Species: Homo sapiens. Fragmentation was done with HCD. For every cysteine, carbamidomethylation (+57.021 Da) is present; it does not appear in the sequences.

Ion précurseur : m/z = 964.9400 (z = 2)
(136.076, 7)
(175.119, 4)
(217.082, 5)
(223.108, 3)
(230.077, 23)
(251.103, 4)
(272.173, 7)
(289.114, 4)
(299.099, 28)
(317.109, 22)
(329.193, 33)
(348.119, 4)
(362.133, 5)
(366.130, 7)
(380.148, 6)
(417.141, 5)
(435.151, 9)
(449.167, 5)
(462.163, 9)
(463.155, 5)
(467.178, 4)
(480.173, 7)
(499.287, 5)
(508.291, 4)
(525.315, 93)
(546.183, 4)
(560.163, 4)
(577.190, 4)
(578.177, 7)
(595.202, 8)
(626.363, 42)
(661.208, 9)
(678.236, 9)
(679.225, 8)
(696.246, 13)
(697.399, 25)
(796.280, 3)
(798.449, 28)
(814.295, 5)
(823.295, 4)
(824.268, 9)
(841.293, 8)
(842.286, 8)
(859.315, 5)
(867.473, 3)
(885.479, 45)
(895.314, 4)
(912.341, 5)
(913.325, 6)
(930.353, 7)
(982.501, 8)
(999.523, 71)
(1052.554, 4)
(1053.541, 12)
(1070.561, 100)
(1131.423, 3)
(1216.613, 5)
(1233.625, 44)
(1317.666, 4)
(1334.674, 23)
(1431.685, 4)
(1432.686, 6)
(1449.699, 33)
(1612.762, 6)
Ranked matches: {"DNSYDTYANSTATPVGPR": "confident, 99%"}
Calculated mass: 1927.8548 Da
From protein: Glycerophosphodiester phosphodiesterase domain-containing protein 5 (GDPD5, Q8WTR4)
Organism: Homo sapiens
Precursor neutral mass: 1927.865 Da
Ions assigned:
(136.076, 7) = Imm-Y
(175.119, 4) = y1
(217.082, 5) = DT internal
(223.108, 3) = SY-CO internal
(230.077, 23) = b2
(251.103, 4) = SY internal
(272.173, 7) = y2
(289.114, 4) = a3
(299.099, 28) = b3-H2O
(317.109, 22) = b3
(329.193, 33) = y3
(348.119, 4) = SYD-H2O internal
(362.133, 5) = YDT-H2O internal
(366.130, 7) = SYD internal
(380.148, 6) = YDT internal
(417.141, 5) = ?
(435.151, 9) = ?
(449.167, 5) = ?
(462.163, 9) = b4-H2O
(463.155, 5) = ?
(467.178, 4) = SYDT internal
(480.173, 7) = b4
(499.287, 5) = ?
(508.291, 4) = y5-NH3
(525.315, 93) = y5
(546.183, 4) = ?
(560.163, 4) = ?
(577.190, 4) = b5-H2O
(578.177, 7) = b5-NH3
(595.202, 8) = b5
(626.363, 42) = y6
(661.208, 9) = ?
(678.236, 9) = b6-H2O
(679.225, 8) = b6-NH3
(696.246, 13) = b6
(697.399, 25) = y7
(796.280, 3) = ?
(798.449, 28) = y8
(814.295, 5) = ?
(823.295, 4) = ?
(824.268, 9) = ?
(841.293, 8) = b7-H2O
(842.286, 8) = b7-NH3
(859.315, 5) = b7
(867.473, 3) = y9-H2O
(885.479, 45) = y9
(895.314, 4) = ?
(912.341, 5) = b8-H2O
(913.325, 6) = b8-NH3
(930.353, 7) = b8
(982.501, 8) = y10-NH3
(999.523, 71) = y10
(1052.554, 4) = y11-H2O
(1053.541, 12) = y11-NH3
(1070.561, 100) = y11
(1131.423, 3) = b10
(1216.613, 5) = ?
(1233.625, 44) = y12
(1317.666, 4) = ?
(1334.674, 23) = y13
(1431.685, 4) = y14-H2O
(1432.686, 6) = y14-H2O M+1
(1449.699, 33) = y14
(1612.762, 6) = y15